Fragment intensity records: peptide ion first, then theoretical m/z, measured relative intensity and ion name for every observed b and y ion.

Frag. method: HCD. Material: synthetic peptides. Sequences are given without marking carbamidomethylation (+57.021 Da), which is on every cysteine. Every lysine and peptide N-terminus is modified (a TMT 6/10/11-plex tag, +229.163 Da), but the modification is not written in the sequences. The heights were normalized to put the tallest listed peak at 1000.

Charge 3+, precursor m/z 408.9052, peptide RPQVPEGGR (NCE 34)
175.119:190 y1
193.639:95 b1++
242.166:48 b2++
258.132:333 y5++
289.162:333 y3
306.195:143 b3++
355.729:95 b4++
418.204:143 y4
468.777:333 b6++
483.324:190 b2
497.288:190 b7++
515.257:1000 y5
525.798:286 b8++
614.326:95 y6
839.437:95 y8

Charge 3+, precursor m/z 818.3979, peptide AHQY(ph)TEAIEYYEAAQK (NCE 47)
219.637:50 b2++
283.666:560 b3++
301.207:380 b1
376.276:710 y1
405.181:1000 b4++
438.266:1000 b2
455.705:430 b5++
504.334:310 y2
520.226:740 b6++
555.745:500 b7++
566.325:400 b3
575.371:330 y3
646.409:280 y4
775.451:110 y5
809.354:160 b4
910.402:40 b5
1039.445:160 b6
1110.482:130 b7

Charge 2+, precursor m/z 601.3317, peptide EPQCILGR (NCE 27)
175.119:180 y1
232.140:50 y2
345.224:30 y3
359.213:1000 b1
422.229:60 y7++
456.266:20 b2
458.309:20 y4
584.324:50 b3
618.339:20 y5
744.355:80 b4
843.451:530 y7
857.439:100 b5
970.523:70 b6
1027.544:60 b7

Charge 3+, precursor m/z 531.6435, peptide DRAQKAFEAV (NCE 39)
118.086:805 y1
189.123:587 y2
251.153:478 b2++
286.671:109 b3++
345.197:652 b1
501.298:239 b2
529.330:130 b5++
546.816:261 y8++
564.848:326 b6++
572.335:326 b3
624.867:1000 y9++
638.382:348 b7++
700.394:391 b4
702.904:565 b8++

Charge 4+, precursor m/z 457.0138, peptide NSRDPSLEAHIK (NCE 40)
276.171:40 y5+++
294.177:80 b3++
313.713:130 y3++
344.213:90 b1
349.232:40 y4++
351.690:380 b4++
376.276:1000 y1
400.217:20 b5++
413.753:10 y5++
431.245:70 b2
443.733:250 b6++
470.295:20 y6++
489.360:720 y2
500.275:240 b7++
564.796:930 b8++
600.315:220 b9++
626.419:100 y3
668.844:20 b10++
697.456:50 y4
702.373:70 b4
886.458:40 b6
999.542:20 b7
1128.585:120 b8
1199.622:60 b9

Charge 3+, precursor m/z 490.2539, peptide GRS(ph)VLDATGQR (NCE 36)
175.119:780 y1
222.150:470 b2++
287.192:30 b1
303.178:30 y2
305.649:730 b3++
355.183:70 b4++
360.199:180 y3
411.725:120 b5++
461.247:290 y4
469.239:520 b6++
504.757:100 b7++
532.284:1000 y5
647.311:720 y6
647.821:190 b10++
760.395:310 y7
859.463:190 y8

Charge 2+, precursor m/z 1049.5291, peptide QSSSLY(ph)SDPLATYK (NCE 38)
358.229:500 b1
376.276:680 y1
445.261:220 b2
532.293:190 b3
539.339:350 y2
619.325:230 b4
640.387:390 y3
711.424:300 y4
732.409:200 b5
824.508:40 y5
921.561:1000 y6
975.439:70 b6
1036.588:50 y7
1062.471:50 b7
1123.620:70 y8
1177.498:500 b8
1387.634:50 b10
1479.733:30 y10

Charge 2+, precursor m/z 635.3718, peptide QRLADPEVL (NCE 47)
132.102:40 y1
231.170:30 y2
349.729:100 b4++
358.229:160 b1
360.213:10 y3
407.243:1000 b5++
455.769:60 b6++
514.330:50 b2
520.290:50 b7++
627.414:20 b3
698.451:50 b4
813.478:190 b5
1039.573:10 b7

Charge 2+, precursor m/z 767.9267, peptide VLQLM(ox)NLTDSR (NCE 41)
175.119:160 y1
262.151:1000 y2
329.239:380 b1
377.178:70 y3
442.323:260 b2
478.226:20 y4
570.381:390 b3
591.310:30 y5
683.465:160 b4
705.353:60 y6
830.501:10 b5
944.544:10 b6